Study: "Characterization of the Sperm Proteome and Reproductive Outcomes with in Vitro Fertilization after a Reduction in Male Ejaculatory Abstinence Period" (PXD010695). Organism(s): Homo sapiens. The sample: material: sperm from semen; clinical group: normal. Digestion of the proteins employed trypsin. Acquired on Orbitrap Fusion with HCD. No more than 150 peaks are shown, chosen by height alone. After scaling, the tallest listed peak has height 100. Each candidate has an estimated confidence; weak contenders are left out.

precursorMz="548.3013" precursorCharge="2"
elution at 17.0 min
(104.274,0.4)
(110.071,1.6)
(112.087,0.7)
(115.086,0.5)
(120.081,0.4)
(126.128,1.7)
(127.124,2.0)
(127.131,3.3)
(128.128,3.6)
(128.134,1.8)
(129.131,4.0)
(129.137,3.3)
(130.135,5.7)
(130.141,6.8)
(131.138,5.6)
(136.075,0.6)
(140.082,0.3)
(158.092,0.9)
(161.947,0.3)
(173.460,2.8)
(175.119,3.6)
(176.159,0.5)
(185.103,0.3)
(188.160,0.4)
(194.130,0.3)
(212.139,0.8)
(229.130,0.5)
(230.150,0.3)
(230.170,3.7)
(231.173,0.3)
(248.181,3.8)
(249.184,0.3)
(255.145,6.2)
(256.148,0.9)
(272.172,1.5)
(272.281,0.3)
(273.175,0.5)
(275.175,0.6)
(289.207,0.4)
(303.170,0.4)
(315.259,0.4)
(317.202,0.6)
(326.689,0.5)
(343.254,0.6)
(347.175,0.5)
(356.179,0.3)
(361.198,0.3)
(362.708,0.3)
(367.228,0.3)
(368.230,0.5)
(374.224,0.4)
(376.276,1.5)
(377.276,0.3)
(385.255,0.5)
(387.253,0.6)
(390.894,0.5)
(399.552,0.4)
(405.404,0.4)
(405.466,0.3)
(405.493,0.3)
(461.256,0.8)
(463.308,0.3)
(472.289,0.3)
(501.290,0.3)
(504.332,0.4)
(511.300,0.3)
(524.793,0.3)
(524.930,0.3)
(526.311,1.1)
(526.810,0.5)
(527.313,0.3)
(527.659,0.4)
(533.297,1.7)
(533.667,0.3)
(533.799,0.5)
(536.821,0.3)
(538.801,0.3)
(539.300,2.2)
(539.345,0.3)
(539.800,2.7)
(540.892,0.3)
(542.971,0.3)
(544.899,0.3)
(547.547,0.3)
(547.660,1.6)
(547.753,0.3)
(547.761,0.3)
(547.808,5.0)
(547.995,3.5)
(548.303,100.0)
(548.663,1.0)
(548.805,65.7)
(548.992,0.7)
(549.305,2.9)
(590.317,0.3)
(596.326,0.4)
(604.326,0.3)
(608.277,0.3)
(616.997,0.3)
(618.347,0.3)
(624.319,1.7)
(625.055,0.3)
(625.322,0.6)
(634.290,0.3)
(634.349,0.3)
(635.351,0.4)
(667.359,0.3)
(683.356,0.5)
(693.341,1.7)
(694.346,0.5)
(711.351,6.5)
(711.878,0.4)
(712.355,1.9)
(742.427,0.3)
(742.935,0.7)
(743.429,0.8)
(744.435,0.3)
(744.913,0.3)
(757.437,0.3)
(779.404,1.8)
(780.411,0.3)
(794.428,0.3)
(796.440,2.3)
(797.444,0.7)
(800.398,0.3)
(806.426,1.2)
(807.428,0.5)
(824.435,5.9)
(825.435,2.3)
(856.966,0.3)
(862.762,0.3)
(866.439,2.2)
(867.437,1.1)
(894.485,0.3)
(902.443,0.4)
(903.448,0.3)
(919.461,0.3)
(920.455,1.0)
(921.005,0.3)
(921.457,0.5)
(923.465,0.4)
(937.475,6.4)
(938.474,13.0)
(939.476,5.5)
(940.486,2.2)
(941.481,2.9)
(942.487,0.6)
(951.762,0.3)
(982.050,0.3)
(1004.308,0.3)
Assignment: (tmt)-SGSYSLPR [0.99]
Modified residues: a TMT 6/10/11-plex tag on the N-terminus
Molecular formula: C45[13C]4H79N12[15N]O15
Calculated mass: 1094.5923 Da
Bond coverage: 7 of 7
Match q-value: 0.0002
Protein match: Specifically androgen-regulated gene protein (SARG, Q9BW04)
Organism: Homo sapiens
Precursor neutral mass: 1094.588 Da
Stretches of unproven order: none
Peak annotations:
112.087 → immonium R-17
126.128 → reporter ion
127.124 → reporter ion
127.131 → reporter ion
128.128 → reporter ion
128.134 → reporter ion
129.131 → reporter ion
129.137 → reporter ion
130.135 → reporter ion
130.141 → reporter ion
131.138 → reporter ion
136.075 → immonium Y
158.092 → y1-17
175.119 → y1
230.170 → whole tag
231.173 → whole tag 13C
255.145 → y2-17
256.148 → y2-17 13C
272.172 → y2
273.175 → y2 13C
289.207 → a1
317.202 → b1
368.230 → y3-17
374.224 → b2
385.255 → y3
461.256 → b3
472.289 → y4
539.300 → prec-18^2
539.800 → prec-18^2 13C
548.303 → prec^2
548.805 → prec^2 13C
549.305 → prec^2 13C2
596.326 → a4
624.319 → b4
625.322 → b4 13C
635.351 → y5
683.356 → a5
693.341 → b5-18
694.346 → b5-18 13C
711.351 → b5
712.355 → b5 13C
779.404 → y7
780.411 → y7 13C
796.440 → a6
797.444 → a6 13C
806.426 → b6-18
807.428 → b6-18 13C
824.435 → b6
825.435 → b6 13C